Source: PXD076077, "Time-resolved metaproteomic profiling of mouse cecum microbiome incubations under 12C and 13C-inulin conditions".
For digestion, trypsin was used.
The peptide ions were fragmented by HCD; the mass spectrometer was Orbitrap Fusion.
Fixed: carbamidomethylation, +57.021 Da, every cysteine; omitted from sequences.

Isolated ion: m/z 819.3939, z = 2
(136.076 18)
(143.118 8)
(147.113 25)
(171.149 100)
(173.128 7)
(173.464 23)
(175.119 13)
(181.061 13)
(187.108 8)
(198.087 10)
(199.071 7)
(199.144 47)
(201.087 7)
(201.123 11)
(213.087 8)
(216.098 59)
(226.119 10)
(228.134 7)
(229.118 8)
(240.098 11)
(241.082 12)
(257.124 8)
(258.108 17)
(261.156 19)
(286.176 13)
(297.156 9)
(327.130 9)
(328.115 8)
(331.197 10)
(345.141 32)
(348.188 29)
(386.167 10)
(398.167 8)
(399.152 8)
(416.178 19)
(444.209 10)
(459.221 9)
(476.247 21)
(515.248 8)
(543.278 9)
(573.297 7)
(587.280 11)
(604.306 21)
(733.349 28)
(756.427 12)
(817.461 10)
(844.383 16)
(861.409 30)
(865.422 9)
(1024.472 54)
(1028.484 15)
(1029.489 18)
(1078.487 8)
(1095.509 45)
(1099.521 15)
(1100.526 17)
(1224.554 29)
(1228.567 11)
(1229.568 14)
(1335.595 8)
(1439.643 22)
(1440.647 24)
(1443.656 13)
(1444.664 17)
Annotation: y1 +K 147.11, y2 +N 261.16, y3 +S 348.19, y4 +Q 476.25, y5 +Q 604.31, y6 +E 733.35, y7 +Q 861.41, y8 +Y 1024.47, y9 +A 1095.51, y10 +E 1224.55, y12 +SQ 1439.64, b2 +VV 199.14, b3 +S 286.18, b5 +QE 543.28, y4-NH3 459.22, y5-NH3 587.28, y7-NH3 844.38, y9-NH3 1078.49, y11-NH3 1335.60, a2 171.15, internal-VS 187.11, internal-SQ-H2O 198.09, internal-EA 201.09, internal-SQ 216.10, internal-QE-H2O 240.10, internal-QQ 257.12, internal-QE 258.11, internal-SQE-H2O 327.13, internal-SQE 345.14, internal-QEQ 386.17, internal-SQEA 416.18, internal-VSQE 444.21, immonium Y 136.08, y12 isotope 1440.65
Candidate: VVSQEAYQEQQSNK
Estimated probability: 99%
Other candidates: none found
Monoisotopic mass: 1636.7693 Da | Error: +2.4 ppm | Bonds covered: 12 of 13 | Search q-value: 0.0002